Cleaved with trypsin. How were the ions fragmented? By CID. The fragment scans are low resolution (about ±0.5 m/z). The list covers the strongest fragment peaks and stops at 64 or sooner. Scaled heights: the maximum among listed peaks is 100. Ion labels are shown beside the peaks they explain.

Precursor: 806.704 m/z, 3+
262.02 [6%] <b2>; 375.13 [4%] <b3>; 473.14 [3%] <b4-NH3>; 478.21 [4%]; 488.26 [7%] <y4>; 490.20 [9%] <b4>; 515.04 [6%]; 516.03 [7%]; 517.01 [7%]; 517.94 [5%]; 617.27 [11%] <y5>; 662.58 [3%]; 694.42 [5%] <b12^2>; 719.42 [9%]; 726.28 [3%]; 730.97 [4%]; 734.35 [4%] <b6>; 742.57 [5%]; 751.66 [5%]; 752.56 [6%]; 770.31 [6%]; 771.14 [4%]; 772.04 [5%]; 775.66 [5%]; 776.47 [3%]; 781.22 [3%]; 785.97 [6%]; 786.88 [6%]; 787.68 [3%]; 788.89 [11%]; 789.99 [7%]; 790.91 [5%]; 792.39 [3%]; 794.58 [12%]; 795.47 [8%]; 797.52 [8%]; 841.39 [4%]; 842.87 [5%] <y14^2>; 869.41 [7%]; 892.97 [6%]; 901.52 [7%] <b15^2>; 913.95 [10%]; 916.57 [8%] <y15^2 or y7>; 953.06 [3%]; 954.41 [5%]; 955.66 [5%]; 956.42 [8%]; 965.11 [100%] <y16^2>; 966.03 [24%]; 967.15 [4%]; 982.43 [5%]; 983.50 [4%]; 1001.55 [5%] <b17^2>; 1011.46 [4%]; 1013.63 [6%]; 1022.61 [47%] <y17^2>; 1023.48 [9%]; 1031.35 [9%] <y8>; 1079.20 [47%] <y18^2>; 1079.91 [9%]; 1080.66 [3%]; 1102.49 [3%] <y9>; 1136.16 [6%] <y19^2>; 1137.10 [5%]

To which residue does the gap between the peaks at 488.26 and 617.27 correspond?
For a gap of 129.01, the match is glutamate (E), with residue mass 129.04.

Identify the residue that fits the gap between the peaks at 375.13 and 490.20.
Between the peaks lies a gap of 115.07, matching aspartate (D), for which the residue mass is 115.03.

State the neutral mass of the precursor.
2417.090 Da, from (m/z − 1.00728) × 3.

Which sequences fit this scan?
{"FNLDPFSEHNDADLWEALER": "99%"}

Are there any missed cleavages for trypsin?
No missed cleavages.